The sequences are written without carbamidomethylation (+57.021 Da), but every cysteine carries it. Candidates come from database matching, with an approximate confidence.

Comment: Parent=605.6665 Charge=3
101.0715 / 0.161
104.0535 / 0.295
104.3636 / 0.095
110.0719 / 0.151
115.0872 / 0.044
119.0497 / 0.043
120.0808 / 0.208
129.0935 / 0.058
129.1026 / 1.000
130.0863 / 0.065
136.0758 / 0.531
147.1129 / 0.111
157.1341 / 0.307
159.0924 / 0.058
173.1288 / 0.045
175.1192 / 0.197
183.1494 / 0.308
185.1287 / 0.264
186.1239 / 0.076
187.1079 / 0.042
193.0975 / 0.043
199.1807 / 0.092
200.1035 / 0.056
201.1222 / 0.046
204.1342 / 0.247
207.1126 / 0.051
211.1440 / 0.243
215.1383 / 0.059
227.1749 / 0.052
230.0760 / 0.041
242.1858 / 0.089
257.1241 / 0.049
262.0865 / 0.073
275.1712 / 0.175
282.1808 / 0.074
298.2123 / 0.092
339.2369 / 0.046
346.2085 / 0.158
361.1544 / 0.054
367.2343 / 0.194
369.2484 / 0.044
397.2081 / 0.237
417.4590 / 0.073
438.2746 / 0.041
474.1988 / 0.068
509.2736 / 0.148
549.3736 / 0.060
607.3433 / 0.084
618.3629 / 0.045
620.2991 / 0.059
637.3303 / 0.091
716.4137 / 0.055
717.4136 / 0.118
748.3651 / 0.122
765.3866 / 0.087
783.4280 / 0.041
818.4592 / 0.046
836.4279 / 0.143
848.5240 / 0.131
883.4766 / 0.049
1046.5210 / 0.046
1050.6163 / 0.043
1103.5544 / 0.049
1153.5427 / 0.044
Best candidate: IKPLPLADMAQQYAAGK
Confidence in the match: high, 99%
PTMs: none
Monoisotopic mass: 1813.9760 Da
Precursor mass error: +0.9 ppm
Intensity explained: 55%
Organism: Bordetella bronchiseptica
Neutral mass: 1813.978 Da
Residues the ladder does not order: I1-K2, L4-P5, A7-D8
Peak annotations: immonium Q (101.07), immonium M (104.05), y1-H2O (129.10), y1-NH3 (130.09), immonium Y (136.08), y1 (147.11), y2-H2O (186.12), y2-NH3 (187.11), int AAG (200.10), y2 (204.13), b2 (242.19), y3 (275.17), int PLA (282.18), b3 (339.24), y4 (346.21), int PLAD (397.21), y5 (509.27), b5 (549.37), int PLPLAD (607.34), y6-NH3 (620.30), y6 (637.33), y7-NH3 (748.37), y7 (765.39), y8 (836.43), b8 (848.52), y11 (1153.54)

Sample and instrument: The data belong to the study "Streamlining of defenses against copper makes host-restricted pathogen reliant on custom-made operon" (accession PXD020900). Organism(s): Bordetella bronchiseptica. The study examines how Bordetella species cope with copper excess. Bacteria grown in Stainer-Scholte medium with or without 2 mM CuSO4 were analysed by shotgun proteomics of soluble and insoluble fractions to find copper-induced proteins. The sample: material: cells; medium: Stainer-Scholte medium. Enzymatic digestion was performed using trypsin. Measurements were performed with Q Exactive as the instrument.